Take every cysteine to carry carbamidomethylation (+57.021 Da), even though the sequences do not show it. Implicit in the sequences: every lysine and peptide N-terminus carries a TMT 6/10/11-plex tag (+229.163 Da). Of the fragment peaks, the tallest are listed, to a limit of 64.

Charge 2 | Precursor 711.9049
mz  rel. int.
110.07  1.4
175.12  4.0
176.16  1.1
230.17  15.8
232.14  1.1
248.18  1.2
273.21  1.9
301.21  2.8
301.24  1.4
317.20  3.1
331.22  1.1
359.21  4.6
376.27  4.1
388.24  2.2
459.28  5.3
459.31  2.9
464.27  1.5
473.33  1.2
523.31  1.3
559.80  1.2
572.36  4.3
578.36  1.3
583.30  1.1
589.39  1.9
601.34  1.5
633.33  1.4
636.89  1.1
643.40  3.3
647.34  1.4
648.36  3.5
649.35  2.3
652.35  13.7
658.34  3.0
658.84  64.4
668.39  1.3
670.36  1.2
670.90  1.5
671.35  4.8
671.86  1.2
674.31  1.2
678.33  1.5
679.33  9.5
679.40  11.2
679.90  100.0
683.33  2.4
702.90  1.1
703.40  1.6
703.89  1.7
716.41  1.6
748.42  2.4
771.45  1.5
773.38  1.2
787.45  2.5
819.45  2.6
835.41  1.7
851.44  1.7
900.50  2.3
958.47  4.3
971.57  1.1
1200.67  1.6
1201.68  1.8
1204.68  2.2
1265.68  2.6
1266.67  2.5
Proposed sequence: SAALAQEM(ox)K - 90%
Elemental formula: C55[13C]8H109N13[15N]2O19S
Explained intensity: 50%
Bonds covered: 8 of 8
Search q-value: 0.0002
Observed mass: 1421.795 Da
Residues whose order the peaks leave open: none
Fragment assignments:
230.17	cleaved tag
317.20	b1
376.27	y1
388.24	b2
459.28	b3
459.31	y2-CH4SO
523.31	y2
572.36	b4
643.40	b5
652.35	y3
679.90	precursor-CH4SO++
702.90	precursor-H2O++
703.40	precursor-NH3++
716.41	y4-CH4SO
771.45	b6
787.45	y5-CH4SO
851.44	y5
900.50	b7
971.57	y7-CH4SO

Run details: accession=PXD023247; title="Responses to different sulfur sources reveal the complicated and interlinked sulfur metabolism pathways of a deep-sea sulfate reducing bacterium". The sample analysed here came from Oceanidesulfovibrio marinus. Peptides were produced with trypsin as the protease. These are HCD spectra acquired on Q Exactive Plus.